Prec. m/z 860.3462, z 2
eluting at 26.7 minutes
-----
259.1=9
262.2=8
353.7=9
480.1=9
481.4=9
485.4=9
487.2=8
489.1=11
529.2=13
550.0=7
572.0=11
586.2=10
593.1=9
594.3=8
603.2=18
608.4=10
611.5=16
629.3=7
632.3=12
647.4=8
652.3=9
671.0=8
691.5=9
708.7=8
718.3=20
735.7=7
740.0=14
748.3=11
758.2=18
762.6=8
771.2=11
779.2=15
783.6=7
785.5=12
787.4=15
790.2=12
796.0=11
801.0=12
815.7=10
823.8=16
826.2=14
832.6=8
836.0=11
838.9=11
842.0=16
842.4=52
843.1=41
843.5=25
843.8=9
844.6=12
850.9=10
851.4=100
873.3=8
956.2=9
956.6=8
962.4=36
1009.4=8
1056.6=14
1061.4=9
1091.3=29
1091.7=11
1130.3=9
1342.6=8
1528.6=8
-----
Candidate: QIEEEEDEDNENAR
Estimated confidence: 99%
Mods: none
Chemical formula: C66H102N20O34
Monoisotopic mass: 1718.6867 Da
Share of listed intensity explained: 32%
Backbone bonds with an ion: 6 of 13
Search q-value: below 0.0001
Species: Prymnesium parvum
Neutral mass: 1718.678 Da
Peak assignments:
y4 489.1
y5-NH3 586.2
y5 603.2
b5 629.3
y6 718.3
b6 758.2
y13-H2O 2+ 787.4
precursor-H2O 2+ 851.4
b7 873.3
y8 962.4
y9 1091.3
b11-H2O 1342.6
b13-NH3 1528.6

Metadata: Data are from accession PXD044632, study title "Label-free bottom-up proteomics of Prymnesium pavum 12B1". The sample analysed here came from Prymnesium parvum. The sample: strain: 12B1; material: lyophilized cell pellet; extract: tryptic peptides (urea/SDS lysate). Cleavage enzyme: trypsin. The measurements used Orbitrap Fusion as the mass spectrometer and CID for fragmentation. Fragment m/z values are accurate only to about 0.5.